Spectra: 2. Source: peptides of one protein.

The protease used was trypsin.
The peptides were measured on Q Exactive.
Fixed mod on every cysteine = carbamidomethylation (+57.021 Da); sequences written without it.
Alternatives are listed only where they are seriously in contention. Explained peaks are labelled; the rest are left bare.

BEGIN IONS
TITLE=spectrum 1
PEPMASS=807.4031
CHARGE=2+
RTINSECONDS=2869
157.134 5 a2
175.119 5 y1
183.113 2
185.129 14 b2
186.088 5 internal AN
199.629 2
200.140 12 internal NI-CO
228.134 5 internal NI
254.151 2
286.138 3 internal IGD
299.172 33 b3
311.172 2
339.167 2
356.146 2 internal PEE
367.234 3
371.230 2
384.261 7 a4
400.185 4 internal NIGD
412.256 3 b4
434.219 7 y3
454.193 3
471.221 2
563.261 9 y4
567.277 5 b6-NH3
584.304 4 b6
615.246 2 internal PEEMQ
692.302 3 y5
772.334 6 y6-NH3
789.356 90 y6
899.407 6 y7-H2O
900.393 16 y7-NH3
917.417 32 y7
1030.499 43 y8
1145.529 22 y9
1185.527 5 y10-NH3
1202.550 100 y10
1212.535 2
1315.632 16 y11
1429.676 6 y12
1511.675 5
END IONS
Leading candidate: IANIGDIQPEEMQR 99%

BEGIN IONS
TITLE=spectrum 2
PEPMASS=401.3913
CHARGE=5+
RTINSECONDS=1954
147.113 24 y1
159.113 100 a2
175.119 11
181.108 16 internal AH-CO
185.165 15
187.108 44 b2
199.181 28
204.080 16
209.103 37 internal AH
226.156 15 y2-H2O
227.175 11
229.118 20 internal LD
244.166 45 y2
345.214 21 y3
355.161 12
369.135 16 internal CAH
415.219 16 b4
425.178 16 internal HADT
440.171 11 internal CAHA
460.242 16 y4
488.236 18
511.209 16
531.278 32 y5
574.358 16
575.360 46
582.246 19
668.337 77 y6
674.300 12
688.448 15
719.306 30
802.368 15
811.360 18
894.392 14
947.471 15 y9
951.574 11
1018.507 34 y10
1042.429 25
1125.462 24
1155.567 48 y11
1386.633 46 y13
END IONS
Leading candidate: SVLDAMCAHAAAHHADTPK 99%

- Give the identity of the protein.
  2-aminoethylphosphonate--pyruvate transaminase (FUT82_08635, A0A0B7GPP9, Treponema phagedenis).

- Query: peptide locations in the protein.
  SVLDAMCAHAAAHHADTPK (174-192), IANIGDIQPEEMQR (587-600).

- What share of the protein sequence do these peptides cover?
  33 of 614 residues (5%).